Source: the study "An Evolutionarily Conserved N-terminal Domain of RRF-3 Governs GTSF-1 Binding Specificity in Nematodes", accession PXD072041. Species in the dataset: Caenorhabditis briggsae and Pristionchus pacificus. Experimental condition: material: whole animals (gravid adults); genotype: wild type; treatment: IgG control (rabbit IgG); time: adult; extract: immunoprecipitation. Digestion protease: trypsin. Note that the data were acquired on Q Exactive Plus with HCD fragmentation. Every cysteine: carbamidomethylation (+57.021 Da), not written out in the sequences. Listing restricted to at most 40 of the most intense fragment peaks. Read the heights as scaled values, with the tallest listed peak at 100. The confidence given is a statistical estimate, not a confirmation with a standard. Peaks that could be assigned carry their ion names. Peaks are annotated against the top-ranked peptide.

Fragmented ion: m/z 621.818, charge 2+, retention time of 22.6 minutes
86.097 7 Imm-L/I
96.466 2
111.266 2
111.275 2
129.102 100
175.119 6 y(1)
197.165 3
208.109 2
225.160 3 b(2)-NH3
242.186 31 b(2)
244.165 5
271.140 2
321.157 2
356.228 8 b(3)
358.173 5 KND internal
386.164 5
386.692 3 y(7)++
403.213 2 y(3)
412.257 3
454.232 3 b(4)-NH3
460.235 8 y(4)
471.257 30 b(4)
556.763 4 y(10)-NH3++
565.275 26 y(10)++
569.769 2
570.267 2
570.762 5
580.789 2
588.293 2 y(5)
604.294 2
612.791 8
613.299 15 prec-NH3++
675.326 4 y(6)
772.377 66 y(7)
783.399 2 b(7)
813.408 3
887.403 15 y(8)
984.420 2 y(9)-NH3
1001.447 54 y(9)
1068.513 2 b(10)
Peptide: LKNDPSQGPMR [0.99]
Chemical formula: C51H87N17O17S
Share of listed intensity explained: 66%
Cleavages seen: 9 of 10
Organism: Pristionchus pacificus